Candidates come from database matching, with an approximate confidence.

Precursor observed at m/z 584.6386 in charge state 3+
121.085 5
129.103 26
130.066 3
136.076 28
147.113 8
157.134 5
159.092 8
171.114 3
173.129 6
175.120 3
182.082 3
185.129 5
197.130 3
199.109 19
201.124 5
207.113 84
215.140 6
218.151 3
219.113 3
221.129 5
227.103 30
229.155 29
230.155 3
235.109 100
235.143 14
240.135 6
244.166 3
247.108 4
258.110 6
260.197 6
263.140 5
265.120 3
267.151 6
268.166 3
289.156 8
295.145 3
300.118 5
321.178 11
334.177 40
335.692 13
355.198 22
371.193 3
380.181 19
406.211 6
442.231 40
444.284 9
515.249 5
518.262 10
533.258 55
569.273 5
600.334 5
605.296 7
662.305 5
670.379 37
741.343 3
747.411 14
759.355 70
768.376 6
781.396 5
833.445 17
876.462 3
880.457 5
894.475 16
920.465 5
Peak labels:
- y1 +K, 147.11
- y3 +SS, 321.18
- y5 +PD, 533.26
- y6 +E, 662.31
- y7 +P, 759.36
- y7²⁺, 380.18
- b5, 600.33
- b6 +F, 747.41
- b7 +F, 894.48
- y1-H2O, 129.10
- y5-H2O, 515.25
- y7-H2O, 741.34
- b7-H2O, 876.46
- internal PDS, 300.12
- internal QEI, 371.19
- internal QEIF, 518.26
Match: TKQEIFFVPEPDSSK [0.99]
Modifications: none; Molecular formula: C80H122N18O26; Precursor error: +9.2 ppm; Intensity explained: 29%; Bond coverage: 8 of 14; Measured neutral mass: 1750.894 Da; Residues the ladder does not order: T1-I5, P11-D12

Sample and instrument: The sample material stems from Nematostella vectensis. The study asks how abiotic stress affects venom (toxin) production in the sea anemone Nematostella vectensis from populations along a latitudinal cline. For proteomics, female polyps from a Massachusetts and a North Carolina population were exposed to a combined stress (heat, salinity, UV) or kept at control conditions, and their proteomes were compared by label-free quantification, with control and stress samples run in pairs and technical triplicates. Sample conditions: material: whole polyps (3 females pooled); strain: North Carolina population; treatment: control (20 °C, normal conditions). The proteins were cleaved with trypsin. Which instrument and fragmentation? Q Exactive and HCD.